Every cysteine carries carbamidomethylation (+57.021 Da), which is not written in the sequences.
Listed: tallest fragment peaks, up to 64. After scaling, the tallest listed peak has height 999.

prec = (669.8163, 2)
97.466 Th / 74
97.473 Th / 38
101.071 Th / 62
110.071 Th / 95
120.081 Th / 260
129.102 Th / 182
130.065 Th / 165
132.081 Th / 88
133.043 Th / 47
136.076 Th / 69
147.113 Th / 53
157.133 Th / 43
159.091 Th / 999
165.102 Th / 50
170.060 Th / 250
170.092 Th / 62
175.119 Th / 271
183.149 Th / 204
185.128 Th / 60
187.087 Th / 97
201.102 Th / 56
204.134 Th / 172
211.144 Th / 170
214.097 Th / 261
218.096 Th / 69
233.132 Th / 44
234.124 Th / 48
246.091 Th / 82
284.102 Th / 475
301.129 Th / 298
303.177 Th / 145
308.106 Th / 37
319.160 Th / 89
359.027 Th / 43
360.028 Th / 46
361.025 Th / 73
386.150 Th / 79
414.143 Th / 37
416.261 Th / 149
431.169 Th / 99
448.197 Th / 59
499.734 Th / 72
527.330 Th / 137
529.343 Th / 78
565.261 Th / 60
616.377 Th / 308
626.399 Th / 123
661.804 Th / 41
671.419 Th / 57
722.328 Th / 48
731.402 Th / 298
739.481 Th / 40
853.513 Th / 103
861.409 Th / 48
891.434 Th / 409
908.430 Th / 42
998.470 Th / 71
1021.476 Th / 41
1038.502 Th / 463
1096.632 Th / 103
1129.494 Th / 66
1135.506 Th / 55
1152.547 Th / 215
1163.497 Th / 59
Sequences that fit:
  WNFCDSLLQR: firm, 99%
PTMs: only the fixed ones | Bond coverage: 9 of 9 | From protein: Uncharacterized protein C5orf34 (C5orf34, Q96MH7) | Residues: 312-321 | Organism: Homo sapiens
Matched peaks:
| m/z | ion |
|---|---|
| 101.071 | imm(Q) |
| 120.081 | imm(F) |
| 133.043 | imm(C(cam)) |
| 159.091 | imm(W) |
| 175.119 | y(1) |
| 284.102 | b(2)-NH3 |
| 301.129 | b(2) |
| 303.177 | y(2) |
| 308.106 | FC internal |
| 416.261 | y(3) |
| 431.169 | b(3)-NH3 |
| 448.197 | b(3) |
| 529.343 | y(4) |
| 616.377 | y(5) |
| 731.402 | y(6) |
| 891.434 | y(7) |
| 1021.476 | y(8)-NH3 |
| 1038.502 | y(8) |
| 1152.547 | y(9) |

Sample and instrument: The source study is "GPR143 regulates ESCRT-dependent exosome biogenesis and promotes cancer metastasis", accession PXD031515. The specimen is from Homo sapiens. The measurements were made on Q Exactive.